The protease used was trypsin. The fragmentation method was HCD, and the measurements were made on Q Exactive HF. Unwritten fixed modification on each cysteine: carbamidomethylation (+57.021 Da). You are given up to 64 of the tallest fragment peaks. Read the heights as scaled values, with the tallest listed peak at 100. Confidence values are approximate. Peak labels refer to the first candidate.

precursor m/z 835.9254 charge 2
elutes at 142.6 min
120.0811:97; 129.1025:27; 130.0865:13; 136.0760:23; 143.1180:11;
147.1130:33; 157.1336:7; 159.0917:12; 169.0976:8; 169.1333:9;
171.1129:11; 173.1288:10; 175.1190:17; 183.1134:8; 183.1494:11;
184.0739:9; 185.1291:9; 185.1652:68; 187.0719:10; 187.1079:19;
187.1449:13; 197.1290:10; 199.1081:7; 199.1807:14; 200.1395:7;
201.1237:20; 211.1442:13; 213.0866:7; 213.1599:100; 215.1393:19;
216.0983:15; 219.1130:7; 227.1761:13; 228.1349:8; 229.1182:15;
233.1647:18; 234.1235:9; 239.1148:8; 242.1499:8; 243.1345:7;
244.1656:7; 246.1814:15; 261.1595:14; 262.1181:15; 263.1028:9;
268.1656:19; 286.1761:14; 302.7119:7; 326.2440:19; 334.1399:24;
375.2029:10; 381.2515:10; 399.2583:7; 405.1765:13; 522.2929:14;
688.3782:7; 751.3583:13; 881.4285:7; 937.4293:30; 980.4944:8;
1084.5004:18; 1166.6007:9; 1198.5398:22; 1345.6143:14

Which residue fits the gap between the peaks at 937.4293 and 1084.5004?
That is a gap of 147.0711, so it matches phenylalanine (F) (residue mass 147.0684).

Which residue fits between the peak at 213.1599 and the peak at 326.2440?
A difference of 113.0841 is observed; it matches leucine or isoleucine (L/I), residue mass 113.0841.

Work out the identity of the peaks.
147.1130 = y1 | 246.1814 = y2 | 522.2929 = y4 | 751.3583 = y6 | 937.4293 = y8 | 1084.5004 = y9 | 1198.5398 = y10 | 1345.6143 = y11 | 213.1599 = b2 | 326.2440 = b3 | 129.1025 = y1-H2O | 130.0865 = y1-NH3 | 185.1652 = a2 | 187.0719 = int(GE) | 199.1807 = int(LL-CO) | 201.1237 = int(EV-CO) | 227.1761 = int(LL) | 229.1182 = int(EV) | 233.1647 = int(LF-CO) | 234.1235 = int(FN-CO) | 261.1595 = int(LF) | 262.1181 = int(FN) | 263.1028 = int(DF) | 334.1399 = int(FGE) | 375.2029 = int(LFN) | 120.0811 = F immonium

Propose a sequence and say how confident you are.
#1 VLLFNFGENDFEVK [0.99]

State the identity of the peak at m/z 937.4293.
You are looking at y8 at m/z 937.4293, which corresponds to the last 8 residues (GENDFEVK), charge 1+.

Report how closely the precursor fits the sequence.
+0.6 ppm, based on a calculated m/z of 835.9249.

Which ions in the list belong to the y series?
y1, y2, y4, y6, y8, y9, y10 and y11.